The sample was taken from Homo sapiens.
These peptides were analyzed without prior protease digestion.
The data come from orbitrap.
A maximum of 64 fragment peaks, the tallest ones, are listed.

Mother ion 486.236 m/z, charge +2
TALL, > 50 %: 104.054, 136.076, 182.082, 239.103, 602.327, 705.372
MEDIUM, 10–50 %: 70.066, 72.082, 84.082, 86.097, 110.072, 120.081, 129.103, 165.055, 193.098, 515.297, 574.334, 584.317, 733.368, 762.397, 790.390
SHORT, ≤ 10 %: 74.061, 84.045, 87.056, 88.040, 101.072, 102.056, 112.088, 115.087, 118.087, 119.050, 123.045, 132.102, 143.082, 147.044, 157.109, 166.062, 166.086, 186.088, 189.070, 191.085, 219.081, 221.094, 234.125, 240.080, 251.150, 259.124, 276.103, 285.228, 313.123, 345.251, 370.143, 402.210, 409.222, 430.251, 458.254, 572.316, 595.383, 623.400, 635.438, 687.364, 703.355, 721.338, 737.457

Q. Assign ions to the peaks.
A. 182.082 = y1 +Y; 239.103 = y2 +G; 370.143 = y3 +M; 402.210 = b4; 515.297 = b5 +I; 602.327 = b6 +S; 733.368 = b7 +M; 790.390 = b8 +G; 221.094 = y2-H2O; 193.098 = b4-NH3^2+; 584.317 = b6-H2O; 574.334 = a6; 705.372 = a7; 762.397 = a8; 189.070 = internal-MG; 191.085 = internal-SM-CO; 219.081 = internal-SM; 276.103 = internal-SMG; 74.061 = imm(T); 86.097 = imm(L/I); 104.054 = imm(M); 112.088 = imm(R-NH3); 136.076 = imm(Y)

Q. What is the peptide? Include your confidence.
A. RTSGISMGY
Match confidence: very strong, 99%

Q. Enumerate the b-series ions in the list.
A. b4, b5, b6, b7 and b8.

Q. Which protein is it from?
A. LIM domain-containing protein ajuba (AJUBA, Q96IF1), residues 161 to 169.